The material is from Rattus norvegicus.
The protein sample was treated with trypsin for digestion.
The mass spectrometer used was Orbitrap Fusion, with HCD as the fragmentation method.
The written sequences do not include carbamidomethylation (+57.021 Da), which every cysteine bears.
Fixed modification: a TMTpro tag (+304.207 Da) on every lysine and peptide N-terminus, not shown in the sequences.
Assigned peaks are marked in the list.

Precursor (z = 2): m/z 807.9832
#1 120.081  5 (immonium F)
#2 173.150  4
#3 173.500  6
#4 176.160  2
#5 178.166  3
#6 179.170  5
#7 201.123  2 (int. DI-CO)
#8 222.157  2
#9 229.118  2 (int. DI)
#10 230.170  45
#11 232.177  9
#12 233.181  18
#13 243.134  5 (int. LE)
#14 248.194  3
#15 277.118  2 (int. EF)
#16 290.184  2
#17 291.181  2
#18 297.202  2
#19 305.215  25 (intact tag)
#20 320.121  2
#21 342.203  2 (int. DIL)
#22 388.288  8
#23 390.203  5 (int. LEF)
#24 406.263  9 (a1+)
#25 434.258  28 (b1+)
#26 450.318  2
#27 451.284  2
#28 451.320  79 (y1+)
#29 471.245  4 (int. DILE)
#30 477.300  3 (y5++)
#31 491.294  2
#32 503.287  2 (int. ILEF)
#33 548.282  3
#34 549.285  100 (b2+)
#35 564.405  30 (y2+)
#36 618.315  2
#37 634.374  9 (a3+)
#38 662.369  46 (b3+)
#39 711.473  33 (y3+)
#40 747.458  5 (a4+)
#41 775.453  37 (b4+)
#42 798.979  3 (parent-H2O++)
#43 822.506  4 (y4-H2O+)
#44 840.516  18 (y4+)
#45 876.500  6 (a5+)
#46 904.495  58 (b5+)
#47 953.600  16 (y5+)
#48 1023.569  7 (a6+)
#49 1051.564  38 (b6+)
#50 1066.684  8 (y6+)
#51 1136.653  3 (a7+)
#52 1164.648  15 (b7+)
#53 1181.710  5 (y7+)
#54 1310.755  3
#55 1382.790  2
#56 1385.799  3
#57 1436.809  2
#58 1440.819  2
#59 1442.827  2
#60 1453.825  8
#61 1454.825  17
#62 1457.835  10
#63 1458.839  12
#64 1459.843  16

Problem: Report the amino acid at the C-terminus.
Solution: K, that is, lysine.

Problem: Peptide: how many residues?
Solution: The peptide is 8 residues long.

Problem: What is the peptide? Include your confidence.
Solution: EDILEFIK (very strong)